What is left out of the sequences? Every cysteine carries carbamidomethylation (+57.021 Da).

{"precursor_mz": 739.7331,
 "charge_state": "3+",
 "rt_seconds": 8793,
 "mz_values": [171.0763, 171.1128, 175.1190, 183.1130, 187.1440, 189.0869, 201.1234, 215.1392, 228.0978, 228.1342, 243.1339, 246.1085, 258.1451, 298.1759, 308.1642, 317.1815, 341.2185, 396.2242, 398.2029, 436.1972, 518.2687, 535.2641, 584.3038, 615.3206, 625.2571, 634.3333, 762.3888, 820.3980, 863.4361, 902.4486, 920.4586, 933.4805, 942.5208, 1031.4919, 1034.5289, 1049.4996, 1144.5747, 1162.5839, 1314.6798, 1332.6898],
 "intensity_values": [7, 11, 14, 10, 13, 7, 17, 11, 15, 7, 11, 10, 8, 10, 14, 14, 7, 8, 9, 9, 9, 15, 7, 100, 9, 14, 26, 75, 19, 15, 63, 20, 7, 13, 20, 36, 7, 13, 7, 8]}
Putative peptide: STGVALSVAVGLLEGTFPNTGAR
Estimated confidence: confident
Formula: C97H161N27O32; Mass error: -1.2 ppm; Cleavages seen: 12 of 22; Neutral mass: 2216.177 Da
Interpreted peaks: 615.32 (y6), 920.46 (y9), 1049.50 (y10), 762.39 (y7), 863.44 (y8), 201.12 (LS internal), 902.45 (y9-H2O), 228.10 (b3-H2O), 308.16 (y6 2+), 175.12 (y1), 1031.49 (y10-H2O), 1162.58 (y11), 243.13 (LE internal), 171.11 (VA internal), 215.14 (LE-CO internal), 246.11 (b3), 183.11 (LS-H2O internal), 398.20 (b5-H2O), 518.27 (y5), 258.15 (TGV internal), 1332.69 (y13), 341.22 (GVAL internal), 1144.57 (y11-H2O), 1314.68 (y13-H2O), 189.09 (b2), 942.52 (b11), 171.08 (b2-H2O), 228.13 (GVA internal)

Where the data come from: Organism of origin: Dicentrarchus labrax. Experimental condition: material: liver; time: 85 days of feeding. Enzyme: trypsin. The mass spectrometer used for acquisition was Q Exactive.